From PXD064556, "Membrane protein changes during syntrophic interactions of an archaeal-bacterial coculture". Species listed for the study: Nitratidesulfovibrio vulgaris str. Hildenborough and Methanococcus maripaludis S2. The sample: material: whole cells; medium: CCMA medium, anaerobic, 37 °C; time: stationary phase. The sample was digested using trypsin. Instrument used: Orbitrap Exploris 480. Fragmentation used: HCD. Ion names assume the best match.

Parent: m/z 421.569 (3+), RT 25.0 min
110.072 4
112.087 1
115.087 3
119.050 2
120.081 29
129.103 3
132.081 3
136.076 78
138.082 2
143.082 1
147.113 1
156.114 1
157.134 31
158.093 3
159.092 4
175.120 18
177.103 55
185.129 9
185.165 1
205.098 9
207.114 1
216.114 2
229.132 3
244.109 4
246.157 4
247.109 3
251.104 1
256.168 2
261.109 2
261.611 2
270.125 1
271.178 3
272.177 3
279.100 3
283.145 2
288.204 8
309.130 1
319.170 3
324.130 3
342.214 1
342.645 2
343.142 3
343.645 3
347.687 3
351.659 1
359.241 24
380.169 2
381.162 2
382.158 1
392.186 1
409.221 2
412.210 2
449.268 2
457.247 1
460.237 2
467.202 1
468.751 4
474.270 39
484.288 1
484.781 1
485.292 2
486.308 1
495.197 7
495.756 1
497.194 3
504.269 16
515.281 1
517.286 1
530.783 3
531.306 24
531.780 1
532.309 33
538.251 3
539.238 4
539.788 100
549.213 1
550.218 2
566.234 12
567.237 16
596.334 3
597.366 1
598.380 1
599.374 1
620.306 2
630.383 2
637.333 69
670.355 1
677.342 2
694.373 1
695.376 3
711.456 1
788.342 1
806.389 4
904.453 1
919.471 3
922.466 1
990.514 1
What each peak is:
mz,ion
175.12,y1 +R
409.22,y3 +FS
694.37,y5 +RE
347.69,y5^2
412.21,y6^2 +E
468.75,y7^2 +L
504.27,y8^2 +A
539.79,y9^2 +A
596.33,y10^2 +I
185.13,b2 +AI
256.17,b3 +A
158.09,y1-NH3
677.34,y5-NH3
806.39,y6-NH3
919.47,y7-NH3
460.24,y7-NH3^2
990.51,y8-NH3
495.76,y8-NH3^2
530.78,y9-H2O^2
157.13,a2
112.09,R-NH3 immonium
120.08,F immonium
Putative peptide: AIAALEREFSR
Assignment confidence: almost certain, 99%
Next best: none
Mods: none | Molecular formula: C55H91N17O17 | Theoretical neutral mass: 1261.6779 Da | Cleavages seen: 8 of 10 | Observed mass: 1261.685 Da
Looks chimeric with: DAHGNAYGWLR [z=3] - y2 288.20, b3 324.13, b5 495.20, y4 531.31, b6 566.23